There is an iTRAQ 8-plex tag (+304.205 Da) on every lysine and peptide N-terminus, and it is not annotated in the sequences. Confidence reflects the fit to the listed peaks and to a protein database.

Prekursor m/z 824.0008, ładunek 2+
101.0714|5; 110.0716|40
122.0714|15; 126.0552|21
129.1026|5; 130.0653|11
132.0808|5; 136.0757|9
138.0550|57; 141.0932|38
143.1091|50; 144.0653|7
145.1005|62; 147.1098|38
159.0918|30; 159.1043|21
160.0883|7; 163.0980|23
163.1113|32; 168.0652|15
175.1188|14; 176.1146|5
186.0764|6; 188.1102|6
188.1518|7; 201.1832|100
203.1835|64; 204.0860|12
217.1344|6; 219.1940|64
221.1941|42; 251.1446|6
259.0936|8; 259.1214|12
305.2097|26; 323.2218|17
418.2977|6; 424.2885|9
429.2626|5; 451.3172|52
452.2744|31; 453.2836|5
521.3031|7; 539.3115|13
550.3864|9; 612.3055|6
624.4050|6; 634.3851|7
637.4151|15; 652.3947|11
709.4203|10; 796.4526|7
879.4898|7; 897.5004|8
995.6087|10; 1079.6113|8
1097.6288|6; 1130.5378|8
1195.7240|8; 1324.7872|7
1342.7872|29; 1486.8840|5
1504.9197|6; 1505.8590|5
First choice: FSLGSTISVK (0.99)
Elemental formula: C61[13C]14H127N17[15N]2O21
Calculated monoisotopic mass: 1645.9864 Da
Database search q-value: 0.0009
Fragment annotation: {"451.32": "y1", "550.39": "y2", "637.42": "y3", "995.61": "y7", "1195.72": "y9", "452.27": "b1", "539.31": "b2", "652.39": "b3", "709.42": "b4", "796.45": "b5", "897.50": "b6", "1097.63": "b8", "521.30": "b2-18", "634.39": "b3-18", "879.49": "b6-18", "1079.61": "b8-18", "424.29": "a1", "624.41": "a3"}

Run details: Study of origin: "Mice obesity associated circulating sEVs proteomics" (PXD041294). The proteins underwent trypsin digestion. Measurements were performed with Q Exactive as the instrument.